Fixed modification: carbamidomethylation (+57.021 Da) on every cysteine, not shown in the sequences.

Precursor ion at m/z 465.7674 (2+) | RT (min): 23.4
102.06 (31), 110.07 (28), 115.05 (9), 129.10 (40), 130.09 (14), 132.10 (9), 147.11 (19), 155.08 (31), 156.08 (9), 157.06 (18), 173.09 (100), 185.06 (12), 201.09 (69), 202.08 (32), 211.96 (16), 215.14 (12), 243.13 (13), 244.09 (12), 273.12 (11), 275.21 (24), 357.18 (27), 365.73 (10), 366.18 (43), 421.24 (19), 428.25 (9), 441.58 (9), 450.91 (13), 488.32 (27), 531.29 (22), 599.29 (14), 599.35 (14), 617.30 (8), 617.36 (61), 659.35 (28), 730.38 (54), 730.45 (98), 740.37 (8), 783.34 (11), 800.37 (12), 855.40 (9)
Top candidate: AEIENVKK
Confidence in the match: secure
Modified residues: none | Calculated mass: 929.5182 Da | Precursor mass error: +2.2 ppm | Bonds covered: 5 of 7 | From protein: Keratin, type II cytoskeletal 2 oral (KRT76, Q01546) | Taxon: Homo sapiens | Order taken from the database: A1-E2, N5-V6
What each peak is:
mz,ion
102.06,Imm-E
129.10,y1-H2O
130.09,y1-NH3
147.11,y1
173.09,a2
201.09,b2
215.14,internal-EI-CO
243.13,internal-EI
244.09,internal-EN
275.21,y2
357.18,internal-IEN
365.73,y6++
421.24,y7-H2O++
488.32,y4
599.35,y5-H2O
617.36,y5
730.45,y6

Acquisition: The origin of the sample is Homo sapiens. Experimental condition: material: stimulated saliva; extract: LysC and trypsin digest; method: nano-LC C18 reversed phase, Q Exactive HF, top12 DDA HCD. Protease used: trypsin. Ion dissociation was performed by HCD.